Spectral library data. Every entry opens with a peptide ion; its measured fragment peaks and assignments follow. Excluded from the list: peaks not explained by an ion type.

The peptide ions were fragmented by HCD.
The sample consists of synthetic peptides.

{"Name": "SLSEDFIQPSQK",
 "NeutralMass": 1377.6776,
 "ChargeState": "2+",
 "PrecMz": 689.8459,
 "mass": [120.081, 129.102, 147.113, 173.129, 189.087, 199.072, 201.123, 216.098, 217.082, 235.108, 242.150, 245.076, 257.161, 258.144, 263.103, 270.145, 275.172, 288.155, 295.140, 313.151, 314.098, 332.109, 362.203, 376.187, 392.145, 442.233, 459.256, 479.177, 514.215, 569.304, 570.290, 587.315, 700.400, 847.467, 962.495, 1178.569],
 "relInt": [47, 49, 44, 999, 98, 33, 265, 42, 139, 47, 43, 37, 55, 90, 71, 71, 77, 53, 105, 98, 40, 245, 141, 35, 37, 42, 867, 80, 36, 119, 216, 46, 59, 42, 52, 39],
 "label": ["imm(F)", "y1-H2O", "y1", "a2", "internal-SE-CO", "internal-SE-H2O", "b2", "internal-SQ", "internal-SE", "internal-DF-CO", "internal-IQ", "internal-ED", "y2-H2O", "y2-NH3", "internal-DF", "b3-H2O", "y2", "b3", "internal-QPS-H2O", "internal-QPS", "internal-SED-H2O", "internal-SED", "y3", "internal-DFI", "internal-EDF", "y4-NH3", "y4", "internal-SEDF", "b5-H2O", "y5-H2O", "y5-NH3", "y5", "y6", "y7", "y8", "y10"]}
Match confidence: 99%